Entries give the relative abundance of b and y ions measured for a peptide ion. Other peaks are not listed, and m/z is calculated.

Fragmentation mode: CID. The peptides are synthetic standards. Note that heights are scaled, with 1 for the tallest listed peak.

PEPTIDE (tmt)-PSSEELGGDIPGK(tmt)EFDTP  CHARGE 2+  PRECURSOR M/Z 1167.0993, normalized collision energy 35
(414.255,0.01) [b2]
(501.287,0.01) [b3]
(630.330,0.05) [b4]
(731.375,0.02) [y12++]
(759.372,0.09) [b5]
(872.456,0.15) [b6]
(929.478,0.04) [b7]
(960.475,0.03) [y16++]
(965.514,0.01) [y6]
(986.499,0.06) [b8]
(1003.991,0.13) [y17++]
(1059.044,0.01) [b16++]
(1101.526,1.00) [b9]
(1119.588,0.01) [y8]
(1214.610,0.05) [b10]
(1232.672,0.55) [y9]
(1461.742,0.02) [y12]
(1574.826,0.01) [y13]

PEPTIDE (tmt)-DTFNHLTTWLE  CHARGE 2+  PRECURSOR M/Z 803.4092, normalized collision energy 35
(261.145,0.02) [y2]
(345.197,0.10) [b1]
(422.711,0.08) [b5++]
(447.224,0.04) [y3]
(479.253,0.02) [b6++]
(507.256,0.02) [y8++]
(529.777,0.20) [b7++]
(548.271,0.02) [y4]
(580.301,0.19) [b8++]
(580.790,0.04) [y9++]
(593.313,0.02) [b3]
(631.314,0.02) [y10++]
(649.319,0.06) [y5]
(673.341,0.30) [b9++]
(707.356,0.21) [b4]
(729.883,1.00) [b10++]
(844.415,0.19) [b5]
(957.499,0.27) [b6]
(1058.547,0.09) [b7]
(1159.594,0.03) [b8]
(1261.621,0.03) [y10]

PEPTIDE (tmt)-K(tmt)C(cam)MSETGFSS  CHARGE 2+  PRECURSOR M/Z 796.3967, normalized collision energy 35
(498.219,0.01) [y5]
(547.791,0.38) [b5++]
(587.428,0.07) [b1]
(598.314,0.30) [b6++]
(627.262,0.95) [y6]
(700.359,1.00) [b8++]
(743.875,0.73) [b9++]
(747.459,0.02) [b2]
(878.499,0.04) [b3]
(965.531,0.04) [b4]
(1094.574,0.10) [b5]
(1195.622,0.03) [b6]
(1252.643,0.04) [b7]
(1399.711,0.01) [b8]

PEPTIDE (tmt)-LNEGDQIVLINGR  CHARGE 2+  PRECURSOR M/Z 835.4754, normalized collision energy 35
(343.254,0.29) [b1]
(346.183,0.06) [y3]
(456.785,0.02) [y8++]
(457.297,0.21) [b2]
(459.267,0.12) [y4]
(542.809,0.03) [y10++]
(572.352,0.32) [y5]
(586.340,0.32) [b3]
(607.330,0.02) [y11++]
(643.361,0.08) [b4]
(671.420,0.15) [y6]
(758.388,1.00) [b5]
(784.504,0.17) [y7]
(886.447,0.33) [b6]
(912.562,0.92) [y8]
(999.531,0.30) [b7]
(1027.589,0.09) [y9]
(1084.611,0.39) [y10]
(1098.599,0.25) [b8]
(1211.683,0.19) [b9]
(1213.654,0.12) [y11]
(1324.767,0.10) [b10]
(1327.696,0.49) [y12]
(1438.810,0.02) [b11]
(1495.832,0.09) [b12]

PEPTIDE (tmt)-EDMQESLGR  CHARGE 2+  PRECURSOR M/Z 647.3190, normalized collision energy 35
(232.140,0.02) [y2]
(345.224,0.04) [y3]
(359.213,0.16) [b1]
(432.257,0.51) [y4]
(474.240,0.96) [b2]
(561.299,0.07) [y5]
(605.280,0.20) [b3]
(689.358,0.06) [y6]
(733.339,0.27) [b4]
(820.398,1.00) [y7]
(862.381,0.54) [b5]
(935.425,0.24) [y8]
(949.413,0.21) [b6]
(1062.497,0.12) [b7]
(1119.519,0.18) [b8]

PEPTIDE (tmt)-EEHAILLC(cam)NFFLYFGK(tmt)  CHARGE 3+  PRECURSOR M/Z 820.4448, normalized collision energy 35
(313.161,0.03) [b3++]
(348.679,0.02) [b4++]
(359.213,0.02) [b1]
(376.276,0.16) [y1]
(405.221,0.03) [b5++]
(433.297,0.25) [y2]
(461.763,0.09) [b6++]
(488.255,0.02) [b2]
(518.305,0.04) [b7++]
(575.829,0.02) [y7++]
(580.366,0.44) [y3]
(598.321,0.05) [b8++]
(625.314,0.04) [b3]
(632.850,0.02) [y8++]
(655.342,0.16) [b9++]
(696.351,0.05) [b4]
(712.865,0.04) [y9++]
(728.876,0.67) [b10++]
(743.429,0.52) [y4]
(769.407,0.05) [y10++]
(802.411,0.57) [b11++]
(809.435,0.07) [b5]
(856.513,0.25) [y5]
(858.953,1.00) [b12++]
(918.010,0.03) [y13++]
(922.520,0.09) [b6]
(940.484,0.76) [b13++]
(986.539,0.03) [y14++]
(1003.581,0.19) [y6]
(1014.019,0.51) [b14++]
(1035.604,0.09) [b7]
(1042.529,0.19) [b15++]
(1051.061,0.02) [y15++]
(1150.650,0.06) [y7]
(1195.634,0.02) [b8]
(1264.693,0.07) [y8]
(1309.677,0.01) [b9]
(1424.723,0.02) [y9]

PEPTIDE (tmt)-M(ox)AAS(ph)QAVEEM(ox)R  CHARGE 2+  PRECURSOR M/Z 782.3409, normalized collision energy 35
(322.154,0.01) [y2]
(377.206,0.01) [b1]
(451.197,0.02) [y3]
(580.240,0.02) [y4]
(679.308,0.02) [y5]
(686.278,0.01) [b4]
(750.345,1.00) [y6]
(878.404,0.02) [y7]
(885.374,0.01) [b6]
(984.442,0.02) [b7]
(1113.485,0.01) [b8]
(1242.527,0.01) [b9]

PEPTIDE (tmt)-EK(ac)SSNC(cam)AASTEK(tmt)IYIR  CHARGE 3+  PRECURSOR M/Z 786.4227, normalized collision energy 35
(288.203,0.07) [y2]
(308.679,0.04) [b3++]
(359.213,0.28) [b1]
(409.216,0.09) [b5++]
(451.266,0.23) [y3]
(461.308,0.76) [y5++]
(489.232,0.57) [b6++]
(524.750,0.09) [b7++]
(525.829,0.04) [y6++]
(529.318,0.55) [b2]
(560.269,0.11) [b8++]
(564.350,0.18) [y4]
(576.353,0.17) [y7++]
(603.785,0.03) [b9++]
(616.350,0.43) [b3]
(619.869,0.40) [y8++]
(654.309,0.01) [b10++]
(655.388,0.32) [y9++]
(690.906,0.10) [y10++]
(703.382,0.23) [b4]
(718.830,0.05) [b11++]
(770.921,0.43) [y11++]
(817.425,0.37) [b5]
(827.943,0.18) [y12++]
(871.459,0.33) [y13++]
(897.459,0.97) [b12++]
(914.975,0.64) [y14++]
(921.608,0.27) [y5]
(954.001,0.87) [b13++]
(977.456,0.25) [b6]
(1000.028,0.94) [y15++]
(1035.532,1.00) [b14++]
(1048.493,0.27) [b7]
(1050.651,0.25) [y6]
(1092.075,0.77) [b15++]
(1119.530,0.26) [b8]
(1151.699,0.14) [y7]
(1206.562,0.07) [b9]
(1238.731,0.30) [y8]
(1307.610,0.02) [b10]
(1309.768,0.20) [y9]
(1380.805,0.10) [y10]
(1436.652,0.14) [b11]
(1540.835,0.01) [y11]
(1654.878,0.02) [y12]
(1741.910,0.01) [y13]
(1828.943,0.02) [y14]

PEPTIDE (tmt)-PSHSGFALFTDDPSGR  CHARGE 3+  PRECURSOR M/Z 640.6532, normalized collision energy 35
(319.172,0.03) [y3]
(348.187,0.05) [b5++]
(414.255,0.02) [b2]
(416.225,0.46) [y4]
(421.722,0.28) [b6++]
(447.701,0.02) [y8++]
(457.240,1.00) [b7++]
(504.243,0.03) [y9++]
(513.782,0.53) [b8++]
(531.252,0.13) [y5]
(551.314,0.06) [b3]
(587.316,0.39) [b9++]
(613.296,0.08) [y11++]
(646.279,0.05) [y6]
(685.323,0.02) [y13++]
(695.367,0.17) [b5]
(747.327,0.40) [y7]
(752.867,0.51) [b12++]
(753.852,0.11) [y14++]
(801.393,0.04) [b13++]
(842.436,0.03) [b6]
(844.910,0.02) [b14++]
(873.420,0.05) [b15++]
(894.395,0.36) [y8]
(913.473,0.06) [b7]
(1007.479,0.09) [y9]
(1026.557,0.05) [b8]
(1078.516,0.03) [y10]

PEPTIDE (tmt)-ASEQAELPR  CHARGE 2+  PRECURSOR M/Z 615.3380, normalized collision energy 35
(175.119,0.03) [y1]
(272.172,0.12) [y2]
(301.207,0.12) [b1]
(385.256,0.61) [y3]
(388.239,0.07) [b2]
(514.298,0.05) [y4]
(517.282,0.27) [b3]
(585.336,0.08) [y5]
(645.341,0.17) [b4]
(713.394,0.22) [y6]
(716.378,0.19) [b5]
(842.437,0.06) [y7]
(845.420,1.00) [b6]
(929.469,0.24) [y8]
(958.504,0.47) [b7]
(1055.557,0.07) [b8]

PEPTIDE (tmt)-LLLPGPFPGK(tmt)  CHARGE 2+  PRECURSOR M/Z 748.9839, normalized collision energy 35
(343.254,0.12) [b1]
(376.276,0.03) [y1]
(456.338,0.34) [b2]
(464.776,0.02) [y7++]
(521.318,0.02) [y8++]
(530.350,0.18) [y3]
(569.422,0.60) [b3]
(666.475,0.01) [b4]
(723.497,0.03) [b5]
(774.471,0.08) [y5]
(831.493,0.07) [y6]
(928.545,1.00) [y7]
(967.618,0.05) [b7]
(1041.629,0.08) [y8]
(1154.714,0.05) [y9]

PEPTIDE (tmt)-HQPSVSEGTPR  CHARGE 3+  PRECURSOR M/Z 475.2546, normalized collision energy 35
(175.119,0.09) [y1]
(184.118,0.02) [b1++]
(248.147,0.40) [b2++]
(272.172,0.07) [y2]
(296.674,0.09) [b3++]
(323.661,0.04) [y6++]
(340.190,0.54) [b4++]
(367.229,0.46) [b1]
(373.219,0.06) [y3]
(389.724,0.24) [b5++]
(416.712,0.06) [y8++]
(430.241,0.55) [y4]
(433.240,0.26) [b6++]
(465.238,0.81) [y9++]
(495.288,0.59) [b2]
(497.761,0.25) [b7++]
(526.272,0.08) [b8++]
(529.267,0.05) [y10++]
(559.283,0.27) [y5]
(576.796,0.09) [b9++]
(592.340,0.04) [b3]
(625.322,0.09) [b10++]
(646.315,1.00) [y6]
(679.372,0.06) [b4]
(745.384,0.27) [y7]
(778.441,0.09) [b5]
(832.416,0.05) [y8]
(865.473,0.01) [b6]
(929.469,0.07) [y9]

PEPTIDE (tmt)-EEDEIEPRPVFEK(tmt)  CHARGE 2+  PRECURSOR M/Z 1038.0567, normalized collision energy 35
(359.213,0.03) [b1]
(376.276,0.11) [y1]
(488.255,0.07) [b2]
(505.318,0.02) [y2]
(551.335,0.14) [y7++]
(603.282,0.35) [b3]
(652.387,0.06) [y3]
(672.398,0.05) [y9++]
(732.325,0.14) [b4]
(736.919,0.39) [y10++]
(751.455,0.01) [y4]
(785.901,0.03) [b11++]
(794.433,0.12) [y11++]
(845.409,0.12) [b5]
(848.508,0.13) [y5]
(850.422,0.22) [b12++]
(858.954,0.17) [y12++]
(974.452,0.84) [b6]
(1071.504,0.01) [b7]
(1101.662,1.00) [y7]
(1227.605,0.06) [b8]
(1230.704,0.06) [y8]
(1343.788,0.09) [y9]
(1472.831,0.23) [y10]
(1570.795,0.03) [b11]
(1587.858,0.06) [y11]
(1699.838,0.07) [b12]
(1716.901,0.02) [y12]